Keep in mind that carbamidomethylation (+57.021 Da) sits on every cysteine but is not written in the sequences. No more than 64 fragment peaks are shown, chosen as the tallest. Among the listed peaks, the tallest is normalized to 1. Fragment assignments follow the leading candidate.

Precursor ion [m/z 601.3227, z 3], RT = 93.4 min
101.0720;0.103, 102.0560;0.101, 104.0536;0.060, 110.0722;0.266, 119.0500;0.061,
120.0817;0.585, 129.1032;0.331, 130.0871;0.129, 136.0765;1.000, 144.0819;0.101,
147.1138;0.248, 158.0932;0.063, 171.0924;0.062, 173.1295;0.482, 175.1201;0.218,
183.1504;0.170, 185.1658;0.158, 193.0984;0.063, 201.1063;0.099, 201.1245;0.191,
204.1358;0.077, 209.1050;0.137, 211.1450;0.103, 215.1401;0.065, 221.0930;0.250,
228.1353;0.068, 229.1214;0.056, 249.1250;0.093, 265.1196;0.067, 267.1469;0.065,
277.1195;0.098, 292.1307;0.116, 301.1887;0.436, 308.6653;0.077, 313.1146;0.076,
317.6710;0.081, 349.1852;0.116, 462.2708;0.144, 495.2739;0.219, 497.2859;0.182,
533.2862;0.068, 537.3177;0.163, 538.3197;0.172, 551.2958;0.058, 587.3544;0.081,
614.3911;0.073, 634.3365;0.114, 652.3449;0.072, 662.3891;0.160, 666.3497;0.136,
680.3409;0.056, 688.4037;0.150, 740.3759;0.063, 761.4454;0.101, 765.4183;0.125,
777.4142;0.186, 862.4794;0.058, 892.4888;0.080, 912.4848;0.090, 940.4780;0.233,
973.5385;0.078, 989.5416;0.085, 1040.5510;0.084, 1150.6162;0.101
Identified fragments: 175.12: y1, 349.19: y3, 462.27: y4, 662.39: y6, 777.41: y7, 940.48: y8, 1150.62: y10, 209.11: b2, 551.30: b5, 652.34: b6, 862.48: b8, 158.09: y1-NH3, 533.29: b5-H2O, 267.15: b5-H2O²⁺, 634.34: b6-H2O, 317.67: b6-H2O²⁺, 101.07: Q immonium, 110.07: H immonium, 136.08: Y immonium
Potential peptides:
#1 HALQTTPLYDSLLSSR | 99%
Calculated monoisotopic mass: 1800.9370 Da
Intensity explained: 34%
Species: Candida albicans

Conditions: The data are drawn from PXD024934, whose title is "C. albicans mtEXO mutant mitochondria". The sample under study is from Candida albicans. Sample conditions: material: isolated mitochondria; extract: FASP trypsin digest. The enzyme used for digestion was trypsin. Acquisition details: instrument LTQ Orbitrap Elite, fragmentation HCD.